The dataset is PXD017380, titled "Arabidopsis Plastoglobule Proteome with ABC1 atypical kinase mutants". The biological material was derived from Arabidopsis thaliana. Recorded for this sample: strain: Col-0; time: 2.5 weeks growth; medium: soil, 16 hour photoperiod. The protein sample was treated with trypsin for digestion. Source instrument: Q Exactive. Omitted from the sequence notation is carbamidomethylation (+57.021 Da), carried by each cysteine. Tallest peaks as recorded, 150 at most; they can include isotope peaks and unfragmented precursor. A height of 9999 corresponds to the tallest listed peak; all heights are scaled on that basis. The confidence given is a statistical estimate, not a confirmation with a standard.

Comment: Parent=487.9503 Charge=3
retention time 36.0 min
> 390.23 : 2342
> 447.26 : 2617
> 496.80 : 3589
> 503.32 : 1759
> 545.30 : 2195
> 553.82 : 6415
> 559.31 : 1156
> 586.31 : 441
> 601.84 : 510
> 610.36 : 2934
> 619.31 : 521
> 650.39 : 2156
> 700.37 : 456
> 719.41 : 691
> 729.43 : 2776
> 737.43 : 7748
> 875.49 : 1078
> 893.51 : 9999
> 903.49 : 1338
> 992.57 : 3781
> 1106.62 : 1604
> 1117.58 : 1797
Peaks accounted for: y3 +DKK at 390.23; y4 +I at 503.32; y5 +F at 650.39; y6 +S at 737.43; y7 +K[+27.9949] at 893.51; y7(2+) at 447.26; y8 +V at 992.57; y8(2+) at 496.80; y9 +N at 1106.62; y9(2+) at 553.82; y10(2+) +I at 610.36; y6-H2O at 719.41; y7-H2O at 875.49; y9-NH3(2+) at 545.30; y10-NH3(2+) at 601.84
Possible peptides:
* EIINVK[+27.9949]SFIDKK - good
Chemical formula: C67H112N16O20; Calculated mass: 1460.8239 Da; Intensity explained: 85%; Neutral mass: 1460.829 Da